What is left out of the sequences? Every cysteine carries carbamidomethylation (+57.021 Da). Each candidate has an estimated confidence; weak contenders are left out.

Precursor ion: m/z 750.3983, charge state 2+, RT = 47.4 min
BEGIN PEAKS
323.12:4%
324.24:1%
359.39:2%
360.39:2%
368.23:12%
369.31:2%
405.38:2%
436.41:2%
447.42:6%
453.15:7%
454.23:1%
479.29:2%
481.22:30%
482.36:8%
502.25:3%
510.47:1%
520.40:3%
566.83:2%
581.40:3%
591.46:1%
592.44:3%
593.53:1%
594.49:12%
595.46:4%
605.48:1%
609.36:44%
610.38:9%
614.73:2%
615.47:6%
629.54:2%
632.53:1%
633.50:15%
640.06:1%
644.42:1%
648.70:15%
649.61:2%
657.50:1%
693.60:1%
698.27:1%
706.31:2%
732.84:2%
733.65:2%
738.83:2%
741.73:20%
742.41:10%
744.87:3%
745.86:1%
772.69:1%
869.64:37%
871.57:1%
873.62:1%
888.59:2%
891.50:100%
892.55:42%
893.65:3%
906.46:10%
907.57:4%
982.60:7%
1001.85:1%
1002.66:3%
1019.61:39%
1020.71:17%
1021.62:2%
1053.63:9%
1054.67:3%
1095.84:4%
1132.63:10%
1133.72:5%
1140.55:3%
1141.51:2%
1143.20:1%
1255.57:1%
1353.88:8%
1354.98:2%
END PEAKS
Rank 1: GFYIQPTVFSNVK [0.70]; or GYFIQPTVFSNVK [0.30]
Peaks accounted for under the best match:
360.39	y3
447.42	y4
594.49	y5
891.50	y8
1019.61	y9
1132.63	y10
648.70	y11++
368.23	b3
481.22	b4
609.36	b5
906.46	b8
1053.63	b9
1140.55	b10
1353.88	b12
1002.66	y9-NH3
592.44	b5-NH3
581.40	a5
741.73	parent-H2O++
369.31	b3 isotope
482.36	b4 isotope
593.53	b5-NH3 isotope
595.46	y5 isotope
610.38	b5 isotope
892.55	y8 isotope
907.57	b8 isotope
1020.71	y9 isotope
1054.67	b9 isotope
1133.72	y10 isotope
1141.51	b10 isotope
1354.98	b12 isotope

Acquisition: Digestion protease: trypsin. Spectrometer: LTQ Orbitrap. The fragment scans are low resolution (about ±0.5 m/z).